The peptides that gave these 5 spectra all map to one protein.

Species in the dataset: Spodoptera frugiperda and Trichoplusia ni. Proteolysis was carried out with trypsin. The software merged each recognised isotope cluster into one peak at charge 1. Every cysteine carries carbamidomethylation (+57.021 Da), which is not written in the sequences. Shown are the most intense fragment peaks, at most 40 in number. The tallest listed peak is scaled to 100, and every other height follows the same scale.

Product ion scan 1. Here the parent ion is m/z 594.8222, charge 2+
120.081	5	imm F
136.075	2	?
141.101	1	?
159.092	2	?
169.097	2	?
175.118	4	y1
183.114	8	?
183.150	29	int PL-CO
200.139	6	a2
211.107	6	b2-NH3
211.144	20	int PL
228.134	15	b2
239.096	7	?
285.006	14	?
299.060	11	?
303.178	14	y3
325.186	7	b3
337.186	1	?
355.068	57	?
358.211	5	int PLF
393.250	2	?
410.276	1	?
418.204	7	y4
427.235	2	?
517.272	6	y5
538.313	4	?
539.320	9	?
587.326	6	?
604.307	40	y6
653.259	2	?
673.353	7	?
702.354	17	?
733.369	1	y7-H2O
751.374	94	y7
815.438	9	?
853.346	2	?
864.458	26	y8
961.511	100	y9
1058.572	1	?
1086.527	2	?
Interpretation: LNPLFSVDAGR
Est. probability: 99%
Other contenders: -

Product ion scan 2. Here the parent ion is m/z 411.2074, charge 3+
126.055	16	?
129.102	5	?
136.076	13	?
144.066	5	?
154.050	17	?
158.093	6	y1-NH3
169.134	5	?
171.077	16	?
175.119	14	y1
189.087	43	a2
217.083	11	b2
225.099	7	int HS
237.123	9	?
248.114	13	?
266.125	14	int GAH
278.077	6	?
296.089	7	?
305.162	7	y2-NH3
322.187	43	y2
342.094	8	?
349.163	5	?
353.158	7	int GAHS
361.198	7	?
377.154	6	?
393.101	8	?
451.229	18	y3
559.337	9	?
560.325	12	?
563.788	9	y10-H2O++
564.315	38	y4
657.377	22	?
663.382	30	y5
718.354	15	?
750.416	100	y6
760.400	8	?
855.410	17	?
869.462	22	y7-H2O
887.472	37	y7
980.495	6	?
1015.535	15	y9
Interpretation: SEGAHSVLEFR
Est. probability: 99%
Other contenders: -

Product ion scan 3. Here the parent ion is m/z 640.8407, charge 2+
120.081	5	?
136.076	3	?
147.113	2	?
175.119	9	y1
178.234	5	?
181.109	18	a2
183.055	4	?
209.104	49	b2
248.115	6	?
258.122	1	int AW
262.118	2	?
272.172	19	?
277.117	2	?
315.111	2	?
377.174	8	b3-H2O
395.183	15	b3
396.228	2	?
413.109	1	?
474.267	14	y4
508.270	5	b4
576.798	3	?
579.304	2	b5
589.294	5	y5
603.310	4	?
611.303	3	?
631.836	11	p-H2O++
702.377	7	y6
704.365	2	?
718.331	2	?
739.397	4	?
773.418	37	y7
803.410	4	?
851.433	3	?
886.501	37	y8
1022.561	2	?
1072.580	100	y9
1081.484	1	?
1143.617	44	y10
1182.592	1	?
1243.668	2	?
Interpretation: HAWIALDAVER
Est. probability: 99%
Other contenders: -

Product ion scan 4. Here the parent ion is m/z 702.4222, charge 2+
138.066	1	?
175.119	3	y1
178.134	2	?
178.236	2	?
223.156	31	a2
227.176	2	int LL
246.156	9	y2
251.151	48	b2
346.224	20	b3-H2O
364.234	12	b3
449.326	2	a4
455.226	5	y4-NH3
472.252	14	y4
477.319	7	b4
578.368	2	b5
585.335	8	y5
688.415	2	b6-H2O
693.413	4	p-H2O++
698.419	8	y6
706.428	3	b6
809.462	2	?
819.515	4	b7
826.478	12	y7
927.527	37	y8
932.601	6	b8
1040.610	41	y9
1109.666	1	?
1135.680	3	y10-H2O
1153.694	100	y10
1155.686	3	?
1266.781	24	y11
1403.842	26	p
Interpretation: HLLLTQLLPEAR
Est. probability: 99%
Other contenders: -

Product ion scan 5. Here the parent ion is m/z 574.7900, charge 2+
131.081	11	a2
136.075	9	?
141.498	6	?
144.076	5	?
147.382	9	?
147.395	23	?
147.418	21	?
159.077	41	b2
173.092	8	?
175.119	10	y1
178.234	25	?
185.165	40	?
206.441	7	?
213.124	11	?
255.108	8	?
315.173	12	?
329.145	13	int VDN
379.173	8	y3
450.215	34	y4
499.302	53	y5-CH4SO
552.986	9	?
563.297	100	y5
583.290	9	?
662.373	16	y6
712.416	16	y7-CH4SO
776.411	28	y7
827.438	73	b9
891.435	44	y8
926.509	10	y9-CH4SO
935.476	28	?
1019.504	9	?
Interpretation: SAVDNVIAGM(+15.99)R
Est. probability: 99%
Other contenders: -

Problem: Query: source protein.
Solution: Glycogen debranching enzyme (LOC113495376, A0A7E5VNL0, Trichoplusia ni).